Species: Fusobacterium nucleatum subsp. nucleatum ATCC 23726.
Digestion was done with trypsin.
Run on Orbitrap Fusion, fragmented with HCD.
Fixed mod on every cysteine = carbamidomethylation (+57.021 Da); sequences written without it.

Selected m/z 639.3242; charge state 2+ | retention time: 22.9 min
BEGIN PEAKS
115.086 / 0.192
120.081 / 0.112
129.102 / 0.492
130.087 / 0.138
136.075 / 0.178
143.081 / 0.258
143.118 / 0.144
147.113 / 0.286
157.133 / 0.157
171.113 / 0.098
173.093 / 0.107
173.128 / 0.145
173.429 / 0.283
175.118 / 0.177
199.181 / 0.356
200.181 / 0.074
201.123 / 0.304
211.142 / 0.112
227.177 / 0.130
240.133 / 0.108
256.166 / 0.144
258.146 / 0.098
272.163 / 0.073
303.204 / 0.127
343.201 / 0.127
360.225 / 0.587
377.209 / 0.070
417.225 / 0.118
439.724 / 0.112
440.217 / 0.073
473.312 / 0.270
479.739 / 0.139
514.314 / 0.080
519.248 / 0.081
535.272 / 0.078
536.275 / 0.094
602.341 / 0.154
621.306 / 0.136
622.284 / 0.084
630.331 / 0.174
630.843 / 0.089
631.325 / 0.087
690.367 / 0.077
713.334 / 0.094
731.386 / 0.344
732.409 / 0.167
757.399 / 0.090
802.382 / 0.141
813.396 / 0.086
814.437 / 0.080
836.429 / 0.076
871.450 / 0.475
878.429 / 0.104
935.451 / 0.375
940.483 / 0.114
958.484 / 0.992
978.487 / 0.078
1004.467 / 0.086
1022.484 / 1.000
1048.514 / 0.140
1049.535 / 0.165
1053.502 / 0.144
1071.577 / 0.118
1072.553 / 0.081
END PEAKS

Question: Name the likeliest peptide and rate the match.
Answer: AAISGM[+15.9949]EEIGGVK [confident]

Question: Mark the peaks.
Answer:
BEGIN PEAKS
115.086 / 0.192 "a2"
120.081 / 0.112 "unknown"
129.102 / 0.492 "y1-H2O"
130.087 / 0.138 "y1-NH3"
136.075 / 0.178 "unknown"
143.081 / 0.258 "b2"
143.118 / 0.144 "unknown"
147.113 / 0.286 "y1"
157.133 / 0.157 "unknown"
171.113 / 0.098 "unknown"
173.093 / 0.107 "unknown"
173.128 / 0.145 "unknown"
173.429 / 0.283 "unknown"
175.118 / 0.177 "unknown"
199.181 / 0.356 "unknown"
200.181 / 0.074 "unknown"
201.123 / 0.304 "unknown"
211.142 / 0.112 "unknown"
227.177 / 0.130 "unknown"
240.133 / 0.108 "ISG-H2O internal"
256.166 / 0.144 "b3"
258.146 / 0.098 "ISG internal"
272.163 / 0.073 "AIS internal"
303.204 / 0.127 "y3"
343.201 / 0.127 "b4"
360.225 / 0.587 "y4"
377.209 / 0.070 "unknown"
417.225 / 0.118 "unknown"
439.724 / 0.112 "y8++"
440.217 / 0.073 "unknown"
473.312 / 0.270 "y5"
479.739 / 0.139 "unknown"
514.314 / 0.080 "unknown"
519.248 / 0.081 "unknown"
535.272 / 0.078 "unknown"
536.275 / 0.094 "unknown"
602.341 / 0.154 "y6"
621.306 / 0.136 "unknown"
622.284 / 0.084 "unknown"
630.331 / 0.174 "prec-H2O++"
630.843 / 0.089 "unknown"
631.325 / 0.087 "unknown"
690.367 / 0.077 "unknown"
713.334 / 0.094 "unknown"
731.386 / 0.344 "y7"
732.409 / 0.167 "unknown"
757.399 / 0.090 "unknown"
802.382 / 0.141 "unknown"
813.396 / 0.086 "unknown"
814.437 / 0.080 "y8-CH4SO"
836.429 / 0.076 "unknown"
871.450 / 0.475 "y9-CH4SO"
878.429 / 0.104 "y8"
935.451 / 0.375 "y9"
940.483 / 0.114 "unknown"
958.484 / 0.992 "y10-CH4SO"
978.487 / 0.078 "unknown"
1004.467 / 0.086 "y10-H2O"
1022.484 / 1.000 "y10"
1048.514 / 0.140 "unknown"
1049.535 / 0.165 "unknown"
1053.502 / 0.144 "unknown"
1071.577 / 0.118 "y11-CH4SO"
1072.553 / 0.081 "unknown"
END PEAKS

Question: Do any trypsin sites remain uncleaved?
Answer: No missed sites.

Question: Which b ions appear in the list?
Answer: b2, b3 and b4.